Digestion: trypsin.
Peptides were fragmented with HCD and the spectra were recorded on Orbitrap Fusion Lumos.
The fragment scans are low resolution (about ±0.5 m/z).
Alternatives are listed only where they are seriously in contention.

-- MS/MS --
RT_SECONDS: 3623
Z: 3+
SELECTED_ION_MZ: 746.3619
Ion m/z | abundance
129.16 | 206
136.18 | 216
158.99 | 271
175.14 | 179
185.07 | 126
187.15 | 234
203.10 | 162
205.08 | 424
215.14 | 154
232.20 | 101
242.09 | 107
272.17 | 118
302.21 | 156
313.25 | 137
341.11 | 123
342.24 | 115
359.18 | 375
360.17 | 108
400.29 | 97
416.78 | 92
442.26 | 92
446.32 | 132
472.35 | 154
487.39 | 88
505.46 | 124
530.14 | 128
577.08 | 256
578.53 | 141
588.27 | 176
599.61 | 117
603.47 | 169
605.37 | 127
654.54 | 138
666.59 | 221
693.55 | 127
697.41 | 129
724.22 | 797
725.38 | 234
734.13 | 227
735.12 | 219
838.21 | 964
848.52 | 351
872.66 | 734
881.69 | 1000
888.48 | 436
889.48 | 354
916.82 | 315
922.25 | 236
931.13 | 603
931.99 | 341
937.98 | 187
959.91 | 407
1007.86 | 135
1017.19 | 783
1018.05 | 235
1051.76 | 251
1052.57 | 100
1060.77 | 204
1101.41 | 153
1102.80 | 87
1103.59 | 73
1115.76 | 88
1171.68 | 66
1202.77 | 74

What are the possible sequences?
QRDLYRPLSSDDLDSVGDSV (high)

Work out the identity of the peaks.
136.18 [immonium Y] | 187.15 [y2-H2O+] | 205.08 [y2+] | 302.21 [y3-H2O+] | 400.29 [b3+] | 416.78 [b6++] | 588.27 [b15+++] | 666.59 [b11++] | 724.22 [b12++] | 838.21 [b14++] | 872.66 [b15-H2O++] | 881.69 [b15++] | 931.13 [b16++] | 959.91 [b17++] | 1017.19 [b18++] | 1060.77 [b19++]